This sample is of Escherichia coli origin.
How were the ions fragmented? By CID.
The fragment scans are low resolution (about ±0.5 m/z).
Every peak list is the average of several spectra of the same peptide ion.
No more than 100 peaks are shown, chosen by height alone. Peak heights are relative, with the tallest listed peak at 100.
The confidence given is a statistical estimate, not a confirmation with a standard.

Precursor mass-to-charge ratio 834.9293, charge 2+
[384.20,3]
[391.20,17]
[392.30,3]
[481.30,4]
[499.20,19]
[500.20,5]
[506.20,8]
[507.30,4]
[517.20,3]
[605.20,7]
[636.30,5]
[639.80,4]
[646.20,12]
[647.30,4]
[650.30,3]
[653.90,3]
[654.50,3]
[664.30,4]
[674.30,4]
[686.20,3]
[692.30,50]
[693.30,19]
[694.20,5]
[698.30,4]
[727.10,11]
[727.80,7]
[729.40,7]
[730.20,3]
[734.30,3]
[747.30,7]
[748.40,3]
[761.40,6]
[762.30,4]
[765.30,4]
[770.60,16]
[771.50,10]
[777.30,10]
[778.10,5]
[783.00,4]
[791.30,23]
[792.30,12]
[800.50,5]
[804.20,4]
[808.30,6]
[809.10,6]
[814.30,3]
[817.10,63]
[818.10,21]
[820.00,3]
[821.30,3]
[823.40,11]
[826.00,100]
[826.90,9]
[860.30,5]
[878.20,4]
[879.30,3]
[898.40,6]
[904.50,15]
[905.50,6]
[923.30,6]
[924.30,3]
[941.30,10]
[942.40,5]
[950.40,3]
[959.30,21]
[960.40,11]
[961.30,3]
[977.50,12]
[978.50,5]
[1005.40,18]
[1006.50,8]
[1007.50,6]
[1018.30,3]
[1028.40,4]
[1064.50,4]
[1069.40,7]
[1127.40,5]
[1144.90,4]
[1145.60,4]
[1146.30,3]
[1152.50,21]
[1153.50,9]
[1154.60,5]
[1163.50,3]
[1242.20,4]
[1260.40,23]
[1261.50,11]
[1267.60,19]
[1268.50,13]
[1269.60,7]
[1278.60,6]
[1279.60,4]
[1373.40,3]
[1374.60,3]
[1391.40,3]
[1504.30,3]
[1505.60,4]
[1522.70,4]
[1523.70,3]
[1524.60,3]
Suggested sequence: ESGKDFTLVSVDLMK
Estimated confidence: high, 99%
Modifications: none
Elemental formula: C73H121N17O25S
Theoretical neutral mass: 1667.8440 Da
Bonds covered: 11 of 14
Protein: Glutathione S-transferase GstA (gstA, P0A9D2)
Position in protein: 20-34
Taxon: Escherichia coli
Fragment assignments:
384.20 → b4-H2O
391.20 → y3
392.30 → y3 13C
499.20 → b5-H2O
506.20 → y4
507.30 → y4 13C
517.20 → b5
605.20 → y5
636.30 → a6
646.20 → b6-H2O
664.30 → b6
674.30 → y6-H2O
692.30 → y6
693.30 → y6 13C
727.10 → y13++
747.30 → b7-H2O
765.30 → b7
770.60 → y14++
791.30 → y7
792.30 → y7 13C
826.00 → prec-H2O++
860.30 → b8-H2O
904.50 → y8
905.50 → y8 13C
959.30 → b9-H2O
977.50 → b9
978.50 → b9 13C
1005.40 → y9
1006.50 → y9 13C
1064.50 → b10
1145.60 → b11-H2O
1152.50 → y10
1153.50 → y10 13C
1163.50 → b11
1260.40 → b12-H2O
1267.60 → y11
1268.50 → y11 13C
1278.60 → b12
1279.60 → b12 13C
1505.60 → b14-NH3